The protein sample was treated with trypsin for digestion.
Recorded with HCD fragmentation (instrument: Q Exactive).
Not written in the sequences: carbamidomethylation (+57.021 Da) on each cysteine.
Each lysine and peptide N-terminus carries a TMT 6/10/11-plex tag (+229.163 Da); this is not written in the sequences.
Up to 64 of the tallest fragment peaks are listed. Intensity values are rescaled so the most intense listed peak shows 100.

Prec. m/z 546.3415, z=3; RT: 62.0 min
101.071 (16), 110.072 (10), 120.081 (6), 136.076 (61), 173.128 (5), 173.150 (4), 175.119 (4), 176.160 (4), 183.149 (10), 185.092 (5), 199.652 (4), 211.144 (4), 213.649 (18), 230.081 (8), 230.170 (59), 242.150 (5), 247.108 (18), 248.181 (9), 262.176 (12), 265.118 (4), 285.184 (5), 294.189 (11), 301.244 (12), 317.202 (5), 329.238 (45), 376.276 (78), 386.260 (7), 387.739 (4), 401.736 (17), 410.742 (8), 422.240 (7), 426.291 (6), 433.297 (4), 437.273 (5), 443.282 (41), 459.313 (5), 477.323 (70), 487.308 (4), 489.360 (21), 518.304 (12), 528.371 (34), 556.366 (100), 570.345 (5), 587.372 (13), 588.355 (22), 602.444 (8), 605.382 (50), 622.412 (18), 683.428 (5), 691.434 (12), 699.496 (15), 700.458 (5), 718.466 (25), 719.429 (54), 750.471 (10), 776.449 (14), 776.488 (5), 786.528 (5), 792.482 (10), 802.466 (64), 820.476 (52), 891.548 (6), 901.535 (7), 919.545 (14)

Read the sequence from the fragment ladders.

The precursor at m/z 546.3415, charge 3+, has a neutral mass of 1636.003 Da.

Series: y; read from: C-terminus; start: water plus a proton (19.018):
y1 376.276: +357.258 = K(+229.16)
y2 477.323: +101.047 = T
y3 605.382: +128.059 = Q
y4 718.466: +113.084 = L/I
From: last y ion; to: whole peptide (MH+); difference: 918.54 = a gap, left open

Starting from a proton (1.007), the b series reads from the N-terminus:
b1 329.238: +328.231 = V with the terminal +229.16
b2 386.260: +57.022 = G
b3 443.282: +57.022 = G
b4 556.366: +113.084 = L/I
b5 719.429: +163.063 = Y
b6 820.476: +101.047 = T
b7 919.545: +99.069 = V

Spectrum assigned to VGGIYTVLQTK (calc. 1635.997 Da). Note that the steps do not separate L from I.

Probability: 99%
Peak identities:
556.366: b4+
376.276: y1+
477.323: y2+
802.466: b6-H2O+
136.076: immonium Y
230.170: tag ion
719.429: b5+
820.476: b6+
605.382: y3+
329.238: b1+
443.282: b3+
528.371: a4+
718.466: y4+
588.355: y3-NH3+
247.108: YT-H2O internal
101.071: immonium Q
919.545: b7+
587.372: y3-H2O+
691.434: a5+
301.244: a1+
294.189: y3-H2O++
792.482: a6+
901.535: b7-H2O+
386.260: b2+
891.548: a7+
700.458: y4-H2O+
459.313: y2-H2O+
242.150: LQ internal
265.118: YT internal
Probable second peptide in the scan: VPPVQVSPLIK/3 at m/z 545.69, with b2+ 426.291, y2+ 489.360, y3+ 602.444, b4+ 622.412, y4+ 699.496, b5+ 750.471, y5+ 786.528